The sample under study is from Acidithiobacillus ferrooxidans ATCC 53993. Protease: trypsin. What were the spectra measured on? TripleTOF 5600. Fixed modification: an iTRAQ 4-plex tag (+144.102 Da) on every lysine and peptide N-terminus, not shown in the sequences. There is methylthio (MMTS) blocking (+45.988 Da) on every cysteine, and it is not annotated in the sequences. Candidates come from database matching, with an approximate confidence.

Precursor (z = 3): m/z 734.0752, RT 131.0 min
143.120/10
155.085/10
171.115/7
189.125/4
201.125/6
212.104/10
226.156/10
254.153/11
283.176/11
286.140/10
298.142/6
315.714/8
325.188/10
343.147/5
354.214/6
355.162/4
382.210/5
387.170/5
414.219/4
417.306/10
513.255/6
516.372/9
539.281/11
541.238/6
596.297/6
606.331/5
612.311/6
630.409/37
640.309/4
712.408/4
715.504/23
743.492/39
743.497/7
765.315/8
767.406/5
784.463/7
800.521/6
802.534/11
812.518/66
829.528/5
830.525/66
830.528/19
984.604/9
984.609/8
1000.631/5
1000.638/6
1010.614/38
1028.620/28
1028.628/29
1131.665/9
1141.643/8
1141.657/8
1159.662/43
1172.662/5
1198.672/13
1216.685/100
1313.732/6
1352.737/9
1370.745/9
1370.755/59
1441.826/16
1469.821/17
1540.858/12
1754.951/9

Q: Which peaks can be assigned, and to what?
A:
* 189.125 = y2 +LG
* 417.306 = b1 +K
* 516.372 = b2 +V
* 630.409 = b3 +N
* 315.714 = b3 2+
* 743.497 = b4 +L
* 830.528 = b5 +S
* 1028.628 = b7 +PT
* 1159.662 = b8 +M
* 1216.685 = b9 +G
* 1313.732 = b10 +P
* 1370.755 = b11 +G
* 1469.821 = b12 +V
* 1540.858 = b13 +A
* 1754.951 = b15 +VD
* 812.518 = b5-H2O
* 1010.614 = b7-H2O
* 1141.657 = b8-H2O
* 1198.672 = b9-H2O
* 1352.737 = b11-H2O
* 715.504 = a4
* 802.534 = a5
* 1000.631 = a7
* 1131.665 = a8
* 1441.826 = a12
* 539.281 = internal-PGVAVD
* 541.238 = internal-PTMGPG

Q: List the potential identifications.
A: KVNLSPTMGPGVAVDLSGLG (confidence 99%)